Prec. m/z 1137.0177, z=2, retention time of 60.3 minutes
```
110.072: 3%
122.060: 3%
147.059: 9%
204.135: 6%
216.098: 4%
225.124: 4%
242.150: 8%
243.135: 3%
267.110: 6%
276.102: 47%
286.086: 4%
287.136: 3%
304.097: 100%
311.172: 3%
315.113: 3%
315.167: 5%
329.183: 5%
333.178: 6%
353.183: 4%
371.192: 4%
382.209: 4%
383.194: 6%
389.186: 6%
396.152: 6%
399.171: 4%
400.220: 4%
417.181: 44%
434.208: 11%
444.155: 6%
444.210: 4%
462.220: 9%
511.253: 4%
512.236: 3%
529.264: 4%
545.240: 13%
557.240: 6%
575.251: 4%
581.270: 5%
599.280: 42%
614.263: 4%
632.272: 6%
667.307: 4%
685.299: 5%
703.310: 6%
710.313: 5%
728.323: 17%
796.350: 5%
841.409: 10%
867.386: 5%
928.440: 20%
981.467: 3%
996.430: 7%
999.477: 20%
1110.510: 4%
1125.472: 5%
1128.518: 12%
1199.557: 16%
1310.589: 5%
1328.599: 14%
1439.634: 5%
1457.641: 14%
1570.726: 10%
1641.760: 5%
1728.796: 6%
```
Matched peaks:
204.135,y_2 +GK
333.178,y_3 +E
462.220,y_4 +E
599.280,y_5 +H
728.323,y_6 +E
841.409,y_7 +L
928.440,y_8 +S
999.477,y_9 +A
1128.518,y_10 +E
1199.557,y_11 +A
1328.599,y_12 +E
1457.641,y_13 +E
1570.726,y_14 +L
1641.760,y_15 +A
1728.796,y_16 +S
304.097,b_2 +(+43.01)-ME
417.181,b_3 +L
545.240,b_4 +Q
632.272,b_5 +S
703.310,b_6 +A
315.167,y_3-18
444.210,y_4-18
581.270,y_5-18
710.313,y_6-18
981.467,y_9-18
1110.510,y_10-18
1310.589,y_12-18
1439.634,y_13-18
286.086,b_2-18
399.171,b_3-18
614.263,b_5-18
685.299,b_6-18
147.059,a_1
276.102,a_2
389.186,a_3
216.098,int(QS)
225.124,int(EL-18)
242.150,int(LQ)
243.135,int(EL)
267.110,int(EH)
287.136,int(QSA)
311.172,int(LQS-18)
329.183,int(LQS)
353.183,int(ELQ-18)
371.192,int(ELQ)
396.152,int(EHE)
400.220,int(LQSA)
110.072,immonium H
Best match: (+43.01)-MELQSALEEAEASLEHEEGK
Posterior probability: 99%
Elemental formula: C93H149N25O39S | Precursor mass error: +1.9 ppm | Bond coverage: 17 of 19 | From protein: Myosin-7 (MYH7, P12883) | Species: Homo sapiens

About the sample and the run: The sample material stems from Homo sapiens. Sample details: clinical group: histologically normal; time: adult; material: heart; extract: SDS-PAGE gel protein fractionation; method: gel fractionation, LTQ Orbitrap Velos; fraction: 04. The sample was digested using trypsin. MS2 fragmentation method: HCD.